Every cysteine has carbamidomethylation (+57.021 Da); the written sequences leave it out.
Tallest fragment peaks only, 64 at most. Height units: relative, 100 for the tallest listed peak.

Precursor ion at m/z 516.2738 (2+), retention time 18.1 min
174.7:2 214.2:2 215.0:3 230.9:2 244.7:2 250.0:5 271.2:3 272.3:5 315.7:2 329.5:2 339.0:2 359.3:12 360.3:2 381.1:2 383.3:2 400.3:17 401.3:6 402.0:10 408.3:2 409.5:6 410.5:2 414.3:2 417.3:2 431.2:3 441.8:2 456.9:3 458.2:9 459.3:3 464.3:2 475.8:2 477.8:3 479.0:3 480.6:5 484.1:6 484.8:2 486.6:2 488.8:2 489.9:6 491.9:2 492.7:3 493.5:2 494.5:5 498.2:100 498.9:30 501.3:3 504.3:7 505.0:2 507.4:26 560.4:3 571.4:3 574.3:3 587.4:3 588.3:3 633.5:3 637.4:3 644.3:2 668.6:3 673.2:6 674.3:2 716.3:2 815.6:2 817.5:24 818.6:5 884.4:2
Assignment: ITTEEVSPR
Certainty: very high
Formula: C43H74N12O17; Monoisotopic mass: 1030.5295 Da; Mass error: +3.4 ppm; Matched intensity: 28%; Bonds covered: 5 of 8; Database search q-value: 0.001; Source protein: Post-transcriptional regulator MKT1 (MKT1, Q587E3); Species: Trypanosoma brucei; Neutral mass: 1030.533 Da
Peak identities: 507.4 -> prec-H2O++, 817.5 -> y7+, 400.3 -> y7-H2O++, 359.3 -> y3+, 458.2 -> y4+, 818.6 -> y7+ isotope, 272.3 -> y2+, 587.4 -> y5+, 459.3 -> y4+ isotope, 574.3 -> b5+, 360.3 -> y3+ isotope

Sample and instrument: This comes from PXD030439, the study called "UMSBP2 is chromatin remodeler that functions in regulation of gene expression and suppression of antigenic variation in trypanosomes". The sample was sourced from Trypanosoma brucei. The study examines whether the Trypanosoma brucei zinc-finger protein UMSBP2 acts as a chromatin remodeler. Proteins binding UMSBP2 were captured from cell lysate on an affinity column carrying UMSBP2, eluted with high salt, separated by SDS-PAGE, and gel bands were identified by LC-MS/MS. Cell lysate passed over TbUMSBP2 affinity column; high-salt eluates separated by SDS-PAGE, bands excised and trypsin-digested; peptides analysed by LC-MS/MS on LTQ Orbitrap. Sample conditions: material: cell lysate; treatment: affinity pull-down with TbUMSBP2 bait; extract: high-salt eluate, SDS-PAGE gel band, tryptic digest. Digestion enzyme: trypsin. The instrument in this experiment was LTQ Orbitrap; ions were fragmented by CID. Fragments were measured at unit resolution, so match them within 0.5 m/z.